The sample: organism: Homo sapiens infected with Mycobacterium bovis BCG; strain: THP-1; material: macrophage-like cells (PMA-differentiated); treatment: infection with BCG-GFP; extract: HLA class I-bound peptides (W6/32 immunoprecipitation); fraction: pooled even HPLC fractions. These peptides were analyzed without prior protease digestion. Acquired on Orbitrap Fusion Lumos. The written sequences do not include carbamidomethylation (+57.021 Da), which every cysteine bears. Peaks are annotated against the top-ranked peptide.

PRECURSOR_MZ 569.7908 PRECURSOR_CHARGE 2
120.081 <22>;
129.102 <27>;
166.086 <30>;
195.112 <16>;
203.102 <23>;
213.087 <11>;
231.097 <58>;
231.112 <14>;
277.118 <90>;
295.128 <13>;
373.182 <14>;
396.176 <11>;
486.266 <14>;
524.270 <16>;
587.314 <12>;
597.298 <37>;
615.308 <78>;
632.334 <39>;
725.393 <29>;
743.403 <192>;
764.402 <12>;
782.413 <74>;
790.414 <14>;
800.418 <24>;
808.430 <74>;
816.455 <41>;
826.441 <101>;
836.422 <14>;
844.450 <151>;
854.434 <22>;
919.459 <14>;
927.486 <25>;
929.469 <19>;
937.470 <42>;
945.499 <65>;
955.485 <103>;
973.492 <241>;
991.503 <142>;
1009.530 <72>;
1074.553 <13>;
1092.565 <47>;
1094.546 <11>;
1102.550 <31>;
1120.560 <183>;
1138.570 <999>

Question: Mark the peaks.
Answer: imm. F at 120.081 | y1 at 166.086 | int(TE-CO) at 203.102 | int(TE-H2O) at 213.087 | int(TE) at 231.097 | y2-H2O at 277.118 | y2 at 295.128 | b3 at 373.182 | y3 at 396.176 | b4 at 486.266 | y4 at 524.270 | a5 at 587.314 | b5-H2O at 597.298 | b5 at 615.308 | b6-H2O at 725.393 | b6 at 743.403 | a7 at 816.455 | b7-H2O at 826.441 | b7 at 844.450 | a8 at 945.499 | b8-H2O at 955.485 | b8 at 973.492 | y8 at 1009.530 | parent at 1138.570

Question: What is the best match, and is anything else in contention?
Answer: ESRLEKTEF
Certainty: near certain, 99%

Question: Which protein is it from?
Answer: Filamin A-interacting protein 1-like (FILIP1L, Q4L180, Homo sapiens), residues 476 to 484.

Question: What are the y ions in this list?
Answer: y1, y2, y3, y4 and y8.